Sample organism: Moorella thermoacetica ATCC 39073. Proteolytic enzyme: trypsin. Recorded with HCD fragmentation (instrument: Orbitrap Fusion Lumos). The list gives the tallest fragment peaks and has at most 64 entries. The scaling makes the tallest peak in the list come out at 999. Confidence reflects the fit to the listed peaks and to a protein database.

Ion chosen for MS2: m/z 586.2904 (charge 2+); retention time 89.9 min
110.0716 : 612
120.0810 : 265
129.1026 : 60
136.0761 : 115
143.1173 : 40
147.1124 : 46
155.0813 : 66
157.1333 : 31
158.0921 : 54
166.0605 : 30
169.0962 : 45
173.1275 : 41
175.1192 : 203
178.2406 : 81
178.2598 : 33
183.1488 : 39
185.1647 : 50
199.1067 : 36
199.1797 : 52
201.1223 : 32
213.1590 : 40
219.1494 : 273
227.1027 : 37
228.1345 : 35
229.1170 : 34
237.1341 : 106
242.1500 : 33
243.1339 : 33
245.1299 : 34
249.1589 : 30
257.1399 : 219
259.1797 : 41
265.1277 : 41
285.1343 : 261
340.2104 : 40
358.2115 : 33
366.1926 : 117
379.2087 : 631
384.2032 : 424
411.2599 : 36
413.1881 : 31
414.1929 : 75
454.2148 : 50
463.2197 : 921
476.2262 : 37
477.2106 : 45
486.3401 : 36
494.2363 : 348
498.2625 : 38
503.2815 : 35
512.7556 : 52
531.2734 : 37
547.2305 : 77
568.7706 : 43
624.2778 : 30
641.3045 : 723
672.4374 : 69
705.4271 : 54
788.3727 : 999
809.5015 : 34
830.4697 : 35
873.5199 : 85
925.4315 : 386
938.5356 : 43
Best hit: FVHFFDGFR
Confidence: 0.99
Other contenders: none in contention
Mods: none | Intensity explained: 79% | Residues whose order the peaks leave open: G7-F8
Labelled peaks: y(1) at 175.12 | y(3) at 379.21 | y(4) at 494.24 | y(5) at 641.30 | y(6) at 788.37 | y(7) at 925.43 | y(7)^2+ at 463.22 | y(8)^2+ at 512.76 | b(3) at 384.20 | b(4) at 531.27 | y(1)-NH3 at 158.09 | y(4)-H2O at 476.23 | y(4)-NH3 at 477.21 | y(5)-NH3 at 624.28 | y(7)-H2O^2+ at 454.21 | b(3)-H2O at 366.19 | a(2) at 219.15 | int VH at 237.13 | int HF-CO at 257.14 | int HF at 285.13 | int HFFD at 547.23 | immonium H at 110.07 | immonium F at 120.08